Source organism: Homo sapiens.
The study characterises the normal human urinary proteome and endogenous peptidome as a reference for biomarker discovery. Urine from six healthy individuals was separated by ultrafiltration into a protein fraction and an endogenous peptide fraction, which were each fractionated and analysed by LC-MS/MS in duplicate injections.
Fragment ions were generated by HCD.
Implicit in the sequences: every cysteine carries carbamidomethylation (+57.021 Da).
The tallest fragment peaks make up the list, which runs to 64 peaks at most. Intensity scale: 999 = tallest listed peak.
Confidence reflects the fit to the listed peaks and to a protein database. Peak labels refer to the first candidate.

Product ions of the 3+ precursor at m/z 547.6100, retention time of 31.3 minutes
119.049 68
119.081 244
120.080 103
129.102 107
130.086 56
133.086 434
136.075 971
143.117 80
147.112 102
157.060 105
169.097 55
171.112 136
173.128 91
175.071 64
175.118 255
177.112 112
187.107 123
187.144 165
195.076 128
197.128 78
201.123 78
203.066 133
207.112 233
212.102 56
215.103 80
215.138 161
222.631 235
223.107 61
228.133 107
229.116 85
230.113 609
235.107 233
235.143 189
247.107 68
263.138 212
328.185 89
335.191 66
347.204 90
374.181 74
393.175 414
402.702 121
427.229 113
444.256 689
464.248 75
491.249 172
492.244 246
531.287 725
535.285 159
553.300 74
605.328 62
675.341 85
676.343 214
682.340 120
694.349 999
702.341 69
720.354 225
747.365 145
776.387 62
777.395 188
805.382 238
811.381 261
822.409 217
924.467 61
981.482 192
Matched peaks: 136.08 imm(Y) | 175.12 y1 | 187.11 int DV-CO | 201.12 int LD-CO | 212.10 b2-H2O | 215.10 int DV | 222.63 y4^2+ | 228.13 int VQ | 229.12 int LD | 230.11 b2 | 235.14 int YV-CO | 263.14 int YV | 328.19 int VLD | 347.20 y3 | 393.18 b3 | 402.70 y7-H2O^2+ | 427.23 y4-NH3 | 444.26 y4 | 464.25 a4 | 491.25 int YVLD | 492.24 b4 | 531.29 y5 | 605.33 b5 | 676.34 y6-H2O | 694.35 y6 | 702.34 b6-H2O | 720.35 b6 | 805.38 y7-NH3 | 822.41 y7
Candidate sequences:
#1 TQYVLDVQYSPTAR (probable, 90%)
Mods: none
Elemental formula: C73H113N19O24
Bond coverage: 11 of 13
Species: Homo sapiens
Order not fixed by the main ion series: T1-Q2, T12-A13